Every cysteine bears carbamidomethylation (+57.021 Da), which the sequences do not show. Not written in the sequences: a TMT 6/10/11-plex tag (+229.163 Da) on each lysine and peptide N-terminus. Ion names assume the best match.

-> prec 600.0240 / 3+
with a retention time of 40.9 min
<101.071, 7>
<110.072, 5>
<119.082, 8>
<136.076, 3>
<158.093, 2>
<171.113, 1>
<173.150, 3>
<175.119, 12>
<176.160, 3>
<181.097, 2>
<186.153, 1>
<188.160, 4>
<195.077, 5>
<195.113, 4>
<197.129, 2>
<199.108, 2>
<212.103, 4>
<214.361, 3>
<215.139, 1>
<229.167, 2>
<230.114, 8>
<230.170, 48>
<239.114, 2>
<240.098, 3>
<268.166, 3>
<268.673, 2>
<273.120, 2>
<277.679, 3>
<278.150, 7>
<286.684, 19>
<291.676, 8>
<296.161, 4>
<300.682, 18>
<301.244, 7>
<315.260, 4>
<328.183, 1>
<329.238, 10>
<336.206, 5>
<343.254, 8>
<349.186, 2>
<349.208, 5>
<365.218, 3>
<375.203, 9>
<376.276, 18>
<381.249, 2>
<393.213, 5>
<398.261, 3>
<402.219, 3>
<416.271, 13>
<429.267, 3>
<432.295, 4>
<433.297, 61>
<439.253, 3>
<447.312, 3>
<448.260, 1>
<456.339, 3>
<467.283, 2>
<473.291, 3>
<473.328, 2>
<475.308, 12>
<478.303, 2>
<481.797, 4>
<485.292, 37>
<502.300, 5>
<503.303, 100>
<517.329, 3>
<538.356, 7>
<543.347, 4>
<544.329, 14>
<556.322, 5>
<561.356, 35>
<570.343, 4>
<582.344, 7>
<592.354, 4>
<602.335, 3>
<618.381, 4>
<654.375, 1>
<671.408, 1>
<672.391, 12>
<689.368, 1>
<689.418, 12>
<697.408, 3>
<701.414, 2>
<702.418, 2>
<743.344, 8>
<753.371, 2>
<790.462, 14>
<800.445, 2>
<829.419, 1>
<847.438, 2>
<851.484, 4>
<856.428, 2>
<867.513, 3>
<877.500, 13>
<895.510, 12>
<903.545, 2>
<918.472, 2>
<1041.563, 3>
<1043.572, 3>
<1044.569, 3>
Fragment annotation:
y1 +K 376.276
y2 +G 433.297
y3 +Q 561.356
y4 +Q 689.418
y5 +T 790.462
y6 +I 903.545
b1 +V 329.238
b2 +S 416.271
b3 +S 503.303
b5 +PP 697.408
b7 +PT 895.510
y3-H2O 543.347
y3-NH3 544.329
y4-H2O 671.408
y4-NH3 672.391
b2-H2O 398.261
b3-H2O 485.292
b4-H2O 582.344
b7-H2O 877.500
a1 301.244
a3 475.308
a7 867.513
internal PT-CO 171.113
internal PT-H2O 181.097
internal PP 195.113
internal TI-H2O 197.129
internal PT 199.108
internal TQ-H2O 212.103
internal TI 215.139
internal TQ 230.114
internal PPT-H2O 278.150
internal PPT 296.161
internal PPPT 393.213
imm. Q 101.071
whole tag 230.170
Match: VSSPPPTITQQGK (confidence 99%)
PTMs: only the fixed ones
Monoisotopic mass: 1797.0402 Da
Error: +5.5 ppm
Bond coverage: 10 of 12
Source protein: Tensin-1 (Tns1, E9Q0S6)
Residues: 1656-1668
Order not shown by the fragments: P6-T7

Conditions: This sample is of Mus musculus origin. Sample conditions: material: skeletal muscle. Digestion of the proteins employed trypsin. Acquired on Q Exactive HF.